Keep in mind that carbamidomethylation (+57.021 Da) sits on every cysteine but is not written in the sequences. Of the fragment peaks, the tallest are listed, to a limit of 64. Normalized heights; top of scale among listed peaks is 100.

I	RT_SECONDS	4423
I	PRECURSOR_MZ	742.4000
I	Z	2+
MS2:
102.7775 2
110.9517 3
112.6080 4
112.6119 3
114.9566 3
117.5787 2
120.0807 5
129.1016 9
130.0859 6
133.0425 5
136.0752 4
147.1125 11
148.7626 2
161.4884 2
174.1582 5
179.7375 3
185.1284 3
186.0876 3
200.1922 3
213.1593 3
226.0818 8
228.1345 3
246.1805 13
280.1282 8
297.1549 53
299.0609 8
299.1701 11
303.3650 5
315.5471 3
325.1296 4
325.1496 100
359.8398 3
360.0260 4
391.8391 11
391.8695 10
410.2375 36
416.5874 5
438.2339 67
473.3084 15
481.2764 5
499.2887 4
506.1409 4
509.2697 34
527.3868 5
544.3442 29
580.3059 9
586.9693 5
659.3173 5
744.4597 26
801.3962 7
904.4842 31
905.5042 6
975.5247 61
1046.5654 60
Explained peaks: 129.1016 [y1-H2O] | 130.0859 [y1-NH3] | 133.0425 [imm. C(cam)] | 147.1125 [y1] | 185.1284 [internal-LA] | 186.0876 [internal-AN] | 213.1593 [internal-VL] | 226.0818 [b2] | 228.1345 [internal-NI] | 246.1805 [y2] | 297.1549 [a3] | 299.1701 [internal-IAN] | 325.1496 [b3] | 410.2375 [a4] | 438.2339 [b4] | 473.3084 [y4] | 481.2764 [a5] | 509.2697 [b5] | 544.3442 [y5] | 580.3059 [b6] | 744.4597 [y7] | 904.4842 [y8] | 975.5247 [y9] | 1046.5654 [y10]
Rank 1: [-17.0265]-QNVLAACSIANIVK
P(correct): 99%
Alternative assignments: none
Mods: cyclisation to pyroglutamate on the N-terminus
Chemical formula: C64H110N18O20S
Precursor error: -0.7 ppm
Bonds covered: 10 of 13
Protein's organism: Schistosoma mansoni
Order taken from the database: Q1-N2, S8-I9, N11-I12

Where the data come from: Organism of origin: Schistosoma mansoni. Experimental condition: material: esophageal fragment of adult worm; time: adult, 45 days after mouse infection. Peptides were generated by digestion with trypsin. Instrument = Q Exactive HF.